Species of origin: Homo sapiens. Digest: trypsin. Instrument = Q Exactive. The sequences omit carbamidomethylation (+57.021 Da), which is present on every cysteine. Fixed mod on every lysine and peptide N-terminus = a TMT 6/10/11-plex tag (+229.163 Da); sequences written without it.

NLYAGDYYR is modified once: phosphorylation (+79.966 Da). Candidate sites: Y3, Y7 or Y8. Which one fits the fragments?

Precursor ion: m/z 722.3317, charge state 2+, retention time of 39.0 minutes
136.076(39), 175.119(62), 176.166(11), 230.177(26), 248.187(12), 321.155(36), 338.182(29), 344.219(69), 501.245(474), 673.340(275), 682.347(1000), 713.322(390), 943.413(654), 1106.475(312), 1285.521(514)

Placement on Y3 fits y3 at 501.245 and b6 at 943.413; placement on Y7 does not. The assignment to Y3 agrees with y3 at 501.245, b6 at 943.413 and b7 at 1106.475, while the assignment to Y8 does not. The modified residue is Y3: NLY(+79.97)AGDYYR.

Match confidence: high, 99%
Fragment annotation: 943.413 b6, 501.245 y3, 713.322 parent-H2O²⁺, 1106.475 b7, 673.340 parent-H3PO4²⁺, 175.119 y1, 136.076 Imm-Y, 321.155 y2-NH3, 338.182 y2